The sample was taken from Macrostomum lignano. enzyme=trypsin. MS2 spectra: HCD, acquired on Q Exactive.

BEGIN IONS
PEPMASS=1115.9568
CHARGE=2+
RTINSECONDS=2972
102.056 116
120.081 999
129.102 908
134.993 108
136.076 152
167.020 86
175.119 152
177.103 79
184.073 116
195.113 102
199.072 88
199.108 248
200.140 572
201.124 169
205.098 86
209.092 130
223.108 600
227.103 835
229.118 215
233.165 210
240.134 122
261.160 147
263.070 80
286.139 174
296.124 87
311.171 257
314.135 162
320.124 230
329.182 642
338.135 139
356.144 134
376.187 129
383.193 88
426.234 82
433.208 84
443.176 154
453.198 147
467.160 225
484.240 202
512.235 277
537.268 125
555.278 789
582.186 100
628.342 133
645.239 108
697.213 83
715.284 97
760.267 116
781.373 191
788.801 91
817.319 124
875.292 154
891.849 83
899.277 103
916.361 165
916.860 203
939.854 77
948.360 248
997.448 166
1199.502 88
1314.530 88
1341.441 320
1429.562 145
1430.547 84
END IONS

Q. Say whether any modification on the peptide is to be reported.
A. Yes, the peptide has oxidation on M14.

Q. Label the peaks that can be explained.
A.
223.11,y2+
200.14,b2+
329.18,b3+
426.23,b4+
555.28,b5+
781.37,b7+
997.45,b9+
1199.50,b11+
1314.53,b12+
1429.56,b13+
715.28,b13++
788.80,b14++
817.32,b15++
948.36,b17++
205.10,y2-H2O+
433.21,y4-H2O+
311.17,b3-H2O+
537.27,b5-H2O+
939.85,b17-NH3++
199.11,internal-EP-CO
201.12,internal-DL-CO
209.09,internal-EP-H2O
227.10,internal-EP
229.12,internal-DL
233.17,internal-LF-CO
261.16,internal-LF
263.07,internal-DM[+15.9949]
296.12,internal-PES-H2O
314.14,internal-PES
320.12,internal-GFD
338.14,internal-EPE-H2O
356.14,internal-EPE
376.19,internal-FDL
443.18,internal-EPES
453.20,internal-EPEP
467.16,internal-DM[+15.9949]GF
484.24,internal-KEPE
645.24,internal-PESESD
102.06,E immonium
120.08,F immonium

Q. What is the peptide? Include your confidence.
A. {"AKEPEPESESDDDM[+15.9949]GFDLFG": "99%"}